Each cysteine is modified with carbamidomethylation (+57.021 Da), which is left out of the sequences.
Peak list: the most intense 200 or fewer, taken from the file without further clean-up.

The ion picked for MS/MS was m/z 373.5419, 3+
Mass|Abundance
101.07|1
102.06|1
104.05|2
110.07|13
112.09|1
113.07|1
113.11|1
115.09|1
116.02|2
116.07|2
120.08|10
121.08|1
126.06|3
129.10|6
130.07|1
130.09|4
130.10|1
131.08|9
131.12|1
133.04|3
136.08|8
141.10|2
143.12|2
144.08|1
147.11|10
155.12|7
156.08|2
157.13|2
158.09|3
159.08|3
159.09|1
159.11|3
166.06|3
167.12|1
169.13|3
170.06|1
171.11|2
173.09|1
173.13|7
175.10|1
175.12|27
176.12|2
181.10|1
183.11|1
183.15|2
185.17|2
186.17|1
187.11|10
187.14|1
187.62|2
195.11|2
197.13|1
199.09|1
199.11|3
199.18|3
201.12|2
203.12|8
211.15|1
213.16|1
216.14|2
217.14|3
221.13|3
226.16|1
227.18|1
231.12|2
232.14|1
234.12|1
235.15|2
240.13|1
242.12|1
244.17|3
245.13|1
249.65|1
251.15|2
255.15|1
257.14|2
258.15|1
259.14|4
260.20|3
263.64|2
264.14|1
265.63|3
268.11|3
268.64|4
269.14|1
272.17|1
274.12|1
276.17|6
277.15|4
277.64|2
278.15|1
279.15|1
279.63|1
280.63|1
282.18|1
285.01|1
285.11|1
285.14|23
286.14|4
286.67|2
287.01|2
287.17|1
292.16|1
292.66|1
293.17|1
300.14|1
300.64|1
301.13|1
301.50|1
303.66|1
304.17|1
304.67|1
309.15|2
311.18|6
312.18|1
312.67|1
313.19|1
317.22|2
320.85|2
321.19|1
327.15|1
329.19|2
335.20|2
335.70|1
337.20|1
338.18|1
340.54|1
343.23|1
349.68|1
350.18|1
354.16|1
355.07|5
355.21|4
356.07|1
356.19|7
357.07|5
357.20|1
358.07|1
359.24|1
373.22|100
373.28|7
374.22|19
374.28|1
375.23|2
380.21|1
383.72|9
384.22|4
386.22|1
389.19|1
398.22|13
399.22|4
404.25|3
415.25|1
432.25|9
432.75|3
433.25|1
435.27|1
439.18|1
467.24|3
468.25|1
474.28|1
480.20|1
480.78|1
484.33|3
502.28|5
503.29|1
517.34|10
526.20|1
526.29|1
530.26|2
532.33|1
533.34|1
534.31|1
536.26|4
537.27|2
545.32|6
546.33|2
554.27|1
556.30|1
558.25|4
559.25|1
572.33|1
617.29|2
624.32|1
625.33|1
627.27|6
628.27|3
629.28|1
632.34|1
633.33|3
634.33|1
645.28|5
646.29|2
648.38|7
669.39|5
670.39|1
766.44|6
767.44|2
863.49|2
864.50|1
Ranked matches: {"SAPPPPHFLR": 0.99}
Chemical formula: C53H79N15O12
Monoisotopic mass: 1117.6033 Da
Precursor mass error: +0.5 ppm
Backbone bonds with an ion: 7 of 9
Taxon: Gallus gallus
Neutral mass: 1117.604 Da
Specificity: one end was not made by the enzyme
Explained peaks:
  175.12 y1
  110.07 H immonium
  398.22 internal-HFL
  120.08 F immonium
  131.08 a2
  383.72 y6++
  432.25 y7++
  766.44 y6
  669.39 y5
  399.22 internal-HFL M+1
  384.22 y6++ M+1
  159.08 b2
  158.09 y1-NH3
  432.75 y7++ M+1
  335.20 y5++
  767.44 y6 M+1
  286.67 y4++
  176.12 y1 M+1
  863.49 y7
  320.85 y8+++
  670.39 y5 M+1
  112.09 R-NH3 immonium
  435.27 y3
  433.25 y7++ M+2
  480.78 y8++
  321.19 y8+++ M+1
  335.70 y5++ M+1
  572.33 y4
  287.17 y4++ M+1
  292.16 internal-PPP
  121.08 F immonium M+1
  864.50 y7 M+1

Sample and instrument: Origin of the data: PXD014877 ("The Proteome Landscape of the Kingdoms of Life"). Conditions of this sample: organism: Gallus gallus; fraction: high-pH fraction 7. The sample was digested using trypsin. The peptide ions were fragmented by HCD; the mass spectrometer was Q Exactive.